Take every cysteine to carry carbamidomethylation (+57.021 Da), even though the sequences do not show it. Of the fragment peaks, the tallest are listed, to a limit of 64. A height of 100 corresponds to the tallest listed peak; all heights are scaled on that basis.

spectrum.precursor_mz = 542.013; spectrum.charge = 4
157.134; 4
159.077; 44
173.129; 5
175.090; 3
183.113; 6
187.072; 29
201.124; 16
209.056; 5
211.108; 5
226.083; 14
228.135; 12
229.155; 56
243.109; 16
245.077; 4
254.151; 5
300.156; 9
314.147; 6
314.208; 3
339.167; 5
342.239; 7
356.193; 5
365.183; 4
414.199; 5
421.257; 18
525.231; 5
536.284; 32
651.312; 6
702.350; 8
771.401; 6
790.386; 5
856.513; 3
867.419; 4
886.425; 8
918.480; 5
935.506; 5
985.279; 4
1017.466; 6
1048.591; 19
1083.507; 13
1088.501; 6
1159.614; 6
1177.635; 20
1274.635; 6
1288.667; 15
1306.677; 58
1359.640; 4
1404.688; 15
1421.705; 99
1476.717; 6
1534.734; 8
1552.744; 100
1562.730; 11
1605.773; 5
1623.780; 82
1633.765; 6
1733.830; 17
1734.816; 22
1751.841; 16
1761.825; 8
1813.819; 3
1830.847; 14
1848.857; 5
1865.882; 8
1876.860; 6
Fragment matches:
- 421.257: y3
- 536.284: y4
- 651.312: y5
- 935.506: y7
- 1048.591: y8
- 1177.635: y9
- 1306.677: y10
- 1421.705: y11
- 1552.744: y12
- 1623.780: y13
- 1751.841: y14
- 1865.882: y15
- 187.072: b2
- 300.156: b3
- 414.199: b4
- 790.386: y6-17
- 918.480: y7-17
- 1159.614: y9-18
- 1288.667: y10-18
- 1404.688: y11-17
- 702.350: y11-18^2
- 1534.734: y12-18
- 1605.773: y13-18
- 1733.830: y14-18
- 1734.816: y14-17
- 867.419: y14-18^2
- 1848.857: y15-17
- 525.231: b5-17
- 159.077: a2
- 228.135: int LN
- 243.109: int NQ
- 245.077: int DE
- 314.147: int NQA
- 356.193: int LNQ
Peptide candidates:
#1 DALNQAMDEEIKRDDRVF, 99%
PTMs: none | Theoretical neutral mass: 2164.0219 Da | Explained intensity: 74% | Bond coverage: 13 of 17 | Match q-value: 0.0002 | Protein: Pyruvate dehydrogenase E1 component subunit beta, mitochondrial (pdhb-1, O44451) | Species: Caenorhabditis elegans | Cleavage: one end was not made by the enzyme

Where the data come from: Sample: Caenorhabditis elegans. Proteolysis: chymotrypsin.